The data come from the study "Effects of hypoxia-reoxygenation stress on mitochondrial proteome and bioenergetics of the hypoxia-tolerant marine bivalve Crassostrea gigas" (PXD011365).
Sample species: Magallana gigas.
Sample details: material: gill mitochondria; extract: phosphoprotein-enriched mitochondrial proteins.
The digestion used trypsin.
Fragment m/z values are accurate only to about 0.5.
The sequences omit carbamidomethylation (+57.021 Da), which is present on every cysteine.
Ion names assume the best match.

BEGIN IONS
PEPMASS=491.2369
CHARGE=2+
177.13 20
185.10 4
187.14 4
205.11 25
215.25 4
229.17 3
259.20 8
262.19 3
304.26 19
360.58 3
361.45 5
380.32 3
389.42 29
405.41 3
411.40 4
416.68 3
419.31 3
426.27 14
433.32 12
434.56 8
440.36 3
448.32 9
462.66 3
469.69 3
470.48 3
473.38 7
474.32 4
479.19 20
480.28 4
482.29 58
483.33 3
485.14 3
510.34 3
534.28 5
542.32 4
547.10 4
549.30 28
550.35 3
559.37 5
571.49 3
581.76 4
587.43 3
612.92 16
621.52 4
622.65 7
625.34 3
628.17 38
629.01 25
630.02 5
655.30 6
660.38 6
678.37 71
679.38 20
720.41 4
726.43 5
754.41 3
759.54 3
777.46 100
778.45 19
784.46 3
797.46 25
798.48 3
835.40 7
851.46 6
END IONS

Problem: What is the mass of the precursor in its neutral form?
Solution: It is 980.459 Da, since (m/z − 1.00728) × 2 gives that value.

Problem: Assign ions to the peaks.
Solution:
777.46  y(6)
678.37  y(5)
482.29  precursor-H2O++
389.42  y(6)++
549.30  y(4)
205.11  b(2)
177.13  a(2)
679.38  y(5) isotope
304.26  b(3)
778.45  y(6) isotope
433.32  b(4)
448.32  y(3)
835.40  b(7)
660.38  y(5)-H2O
534.28  b(5)
720.41  b(6)
187.14  b(2)-H2O
262.19  y(2)
550.35  y(4) isotope

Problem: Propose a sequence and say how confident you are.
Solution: GFVETWDK
P(correct): 99%

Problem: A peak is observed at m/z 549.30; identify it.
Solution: Assignment for m/z 549.30: y(4), i.e. the last 4 residues (TWDK), charge 1+.

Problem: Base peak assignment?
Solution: The ion y(6) accounts for m/z 777.46: the last 6 residues (VETWDK), charge 1+.

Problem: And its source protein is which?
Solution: Thioredoxin domain-containing protein (A0A8W8I334), residues 51 to 58 (not unique: other genes encoding it, 1).

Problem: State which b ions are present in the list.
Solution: b2, b3, b4, b5, b6 and b7.